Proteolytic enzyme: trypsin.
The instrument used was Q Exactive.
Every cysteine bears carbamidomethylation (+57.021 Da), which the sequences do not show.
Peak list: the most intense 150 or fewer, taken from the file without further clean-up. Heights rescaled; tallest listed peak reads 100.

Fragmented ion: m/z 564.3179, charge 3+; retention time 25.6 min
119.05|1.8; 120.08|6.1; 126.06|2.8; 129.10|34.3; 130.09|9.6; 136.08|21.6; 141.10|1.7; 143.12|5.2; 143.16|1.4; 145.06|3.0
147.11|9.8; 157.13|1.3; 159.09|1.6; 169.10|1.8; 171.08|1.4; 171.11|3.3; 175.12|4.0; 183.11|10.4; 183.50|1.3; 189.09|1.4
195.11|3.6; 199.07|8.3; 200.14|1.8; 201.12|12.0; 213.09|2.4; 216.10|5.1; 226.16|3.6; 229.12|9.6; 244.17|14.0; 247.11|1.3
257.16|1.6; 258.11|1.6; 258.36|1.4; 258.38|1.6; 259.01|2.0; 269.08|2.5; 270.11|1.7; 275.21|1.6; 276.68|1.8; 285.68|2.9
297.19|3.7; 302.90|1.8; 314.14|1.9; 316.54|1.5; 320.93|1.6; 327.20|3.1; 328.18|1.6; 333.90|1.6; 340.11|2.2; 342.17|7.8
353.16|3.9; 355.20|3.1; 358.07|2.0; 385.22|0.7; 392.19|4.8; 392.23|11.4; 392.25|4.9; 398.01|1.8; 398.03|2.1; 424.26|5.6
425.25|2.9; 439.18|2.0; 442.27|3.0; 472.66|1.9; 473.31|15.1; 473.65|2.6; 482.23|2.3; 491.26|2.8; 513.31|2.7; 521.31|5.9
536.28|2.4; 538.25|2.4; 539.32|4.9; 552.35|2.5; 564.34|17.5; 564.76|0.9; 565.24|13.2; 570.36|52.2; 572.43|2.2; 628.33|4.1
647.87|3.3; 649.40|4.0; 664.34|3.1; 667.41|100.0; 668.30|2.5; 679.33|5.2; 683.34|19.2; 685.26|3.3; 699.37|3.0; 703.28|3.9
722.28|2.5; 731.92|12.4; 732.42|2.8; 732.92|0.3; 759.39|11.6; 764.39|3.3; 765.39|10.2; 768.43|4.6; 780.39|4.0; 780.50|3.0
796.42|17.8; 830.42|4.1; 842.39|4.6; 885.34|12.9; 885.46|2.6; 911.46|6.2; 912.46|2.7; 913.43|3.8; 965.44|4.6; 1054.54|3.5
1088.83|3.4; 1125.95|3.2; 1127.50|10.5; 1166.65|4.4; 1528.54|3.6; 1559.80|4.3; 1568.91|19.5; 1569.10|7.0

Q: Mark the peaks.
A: {"129.10": "y1-H2O", "130.09": "y1-NH3", "147.11": "y1", "201.12": "a2", "229.12": "b2", "275.21": "y2", "276.68": "y5-H2O++", "285.68": "y5++", "297.19": "int(PAK)", "327.20": "int(PTK)", "424.26": "int(PPTK)", "425.25": "int(PAKQ)", "473.31": "y4", "521.31": "int(PPPTK)", "552.35": "y5-H2O", "570.36": "y5", "647.87": "y11++", "649.40": "y6-H2O", "667.41": "y6", "683.34": "int(PAKQEE)", "731.92": "y13++", "732.42": "y13++ iso1", "732.92": "y13++ iso2", "764.39": "b7-H2O", "780.50": "y7", "911.46": "b8", "912.46": "b8 iso1", "1166.65": "y10"}

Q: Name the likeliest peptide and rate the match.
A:
- LDPAKQEELPPPTKK (confidence 0.99)

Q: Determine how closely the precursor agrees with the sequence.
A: That is an error of +1.0 ppm, since the calculated m/z is 564.3173.